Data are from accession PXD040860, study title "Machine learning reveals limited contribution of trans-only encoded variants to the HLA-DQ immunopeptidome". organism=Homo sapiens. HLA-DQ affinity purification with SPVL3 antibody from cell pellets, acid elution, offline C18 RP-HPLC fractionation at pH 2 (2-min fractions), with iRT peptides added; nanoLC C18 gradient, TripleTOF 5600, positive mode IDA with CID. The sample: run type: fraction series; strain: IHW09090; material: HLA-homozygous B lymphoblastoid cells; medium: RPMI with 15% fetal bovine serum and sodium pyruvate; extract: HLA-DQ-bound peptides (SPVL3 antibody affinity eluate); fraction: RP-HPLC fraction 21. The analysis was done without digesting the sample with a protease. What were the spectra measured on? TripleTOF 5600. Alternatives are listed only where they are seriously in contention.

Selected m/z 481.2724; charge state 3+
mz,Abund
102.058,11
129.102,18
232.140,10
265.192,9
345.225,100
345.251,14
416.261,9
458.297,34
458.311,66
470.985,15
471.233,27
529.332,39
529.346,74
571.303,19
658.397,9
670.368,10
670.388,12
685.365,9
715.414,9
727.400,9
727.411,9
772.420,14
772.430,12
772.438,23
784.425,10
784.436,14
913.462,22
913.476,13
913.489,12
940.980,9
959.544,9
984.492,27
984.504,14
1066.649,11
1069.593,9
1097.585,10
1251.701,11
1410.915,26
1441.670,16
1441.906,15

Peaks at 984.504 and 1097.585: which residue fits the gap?
The match is leucine or isoleucine (L/I): gap 113.081, residue mass 113.084.

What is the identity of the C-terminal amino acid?
Residue: leucine or isoleucine (L/I).

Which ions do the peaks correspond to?
y3 +GRL 345.23
y4 +L 458.31
y5 +A 529.35
y6 +E 658.40
y7 +G 715.41
y8 +G 772.43
b5 571.30
b6 +V 670.37
b7 +G 727.40
b8 +G 784.43
b9 +E 913.46
b10 +A 984.50
b11 +L 1097.59
a11 1069.59

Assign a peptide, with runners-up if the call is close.
VKVDEVGGEALGRL
Estimated probability: 0.98

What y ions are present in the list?
y3, y4, y5, y6, y7 and y8.

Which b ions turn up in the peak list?
b5, b6, b7, b8, b9, b10 and b11.

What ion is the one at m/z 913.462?
Identity of m/z 913.462: b9 - the first 9 residues (VKVDEVGGE), charge 1+.

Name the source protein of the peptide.
Hemoglobin fetal subunit beta (P02081, Bos taurus), residues 17 to 30 (shared; other genes: 1).